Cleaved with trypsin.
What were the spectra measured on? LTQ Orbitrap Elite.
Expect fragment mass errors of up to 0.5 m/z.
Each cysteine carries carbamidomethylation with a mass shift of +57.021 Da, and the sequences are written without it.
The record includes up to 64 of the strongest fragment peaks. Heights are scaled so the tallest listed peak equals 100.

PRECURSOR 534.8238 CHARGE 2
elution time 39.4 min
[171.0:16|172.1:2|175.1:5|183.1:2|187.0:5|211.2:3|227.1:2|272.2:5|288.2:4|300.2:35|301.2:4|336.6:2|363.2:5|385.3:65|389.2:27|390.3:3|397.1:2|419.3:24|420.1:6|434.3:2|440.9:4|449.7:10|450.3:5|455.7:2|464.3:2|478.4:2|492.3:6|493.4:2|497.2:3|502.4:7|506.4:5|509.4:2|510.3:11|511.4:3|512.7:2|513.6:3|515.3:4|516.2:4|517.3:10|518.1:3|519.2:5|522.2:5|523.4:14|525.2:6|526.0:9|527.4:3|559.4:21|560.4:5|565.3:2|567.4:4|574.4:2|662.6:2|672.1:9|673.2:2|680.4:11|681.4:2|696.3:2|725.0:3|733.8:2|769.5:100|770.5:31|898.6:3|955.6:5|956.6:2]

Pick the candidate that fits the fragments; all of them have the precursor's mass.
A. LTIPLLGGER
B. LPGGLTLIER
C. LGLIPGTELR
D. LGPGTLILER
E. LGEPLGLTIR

Choice E (LGEPLGLTIR).

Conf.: 99%
Identified fragments:
mz,ion
175.1,y1
288.2,y2
389.2,y3
502.4,y4
559.4,y5
769.5,y7
385.3,y7++
898.6,y8
449.7,y8++
955.6,y9
478.4,y9++
171.0,b2
300.2,b3
510.3,b5
567.4,b6
680.4,b7
492.3,b5-H2O
272.2,a3
526.0,precursor-H2O++
390.3,y3 13C
493.4,b5-H2O 13C
511.4,b5 13C
560.4,y5 13C
681.4,b7 13C
770.5,y7 13C
956.6,y9 13C